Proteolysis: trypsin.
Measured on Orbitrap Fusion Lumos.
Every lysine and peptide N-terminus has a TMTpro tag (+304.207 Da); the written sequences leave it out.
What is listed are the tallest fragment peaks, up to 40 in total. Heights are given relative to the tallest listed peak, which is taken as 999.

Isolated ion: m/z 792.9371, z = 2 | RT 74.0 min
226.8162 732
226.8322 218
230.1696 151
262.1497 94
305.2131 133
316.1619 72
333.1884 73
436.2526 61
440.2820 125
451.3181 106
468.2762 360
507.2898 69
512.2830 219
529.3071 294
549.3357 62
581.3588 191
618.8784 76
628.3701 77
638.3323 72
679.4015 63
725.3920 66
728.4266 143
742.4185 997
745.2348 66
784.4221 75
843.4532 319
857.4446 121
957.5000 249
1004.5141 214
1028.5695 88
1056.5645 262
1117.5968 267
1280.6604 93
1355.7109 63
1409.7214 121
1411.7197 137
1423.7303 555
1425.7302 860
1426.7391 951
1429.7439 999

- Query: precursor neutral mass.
  Result 1583.860 Da; calc: (m/z − 1.00728) × 2.

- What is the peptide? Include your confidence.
  YLFDNVPVGTR
Confidence: secure

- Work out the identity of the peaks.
  305.2131	tag ion
316.1619	y3-NH3+
333.1884	y3+
440.2820	a1+
468.2762	b1+
512.2830	y5-NH3+
529.3071	y5+
581.3588	b2+
628.3701	y6+
725.3920	y7-NH3+
728.4266	b3+
742.4185	y7+
784.4221	parent-NH3++
843.4532	b4+
857.4446	y8+
957.5000	b5+
1004.5141	y9+
1028.5695	a6+
1056.5645	b6+
1117.5968	y10+

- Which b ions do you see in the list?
  b1, b2, b3, b4, b5 and b6.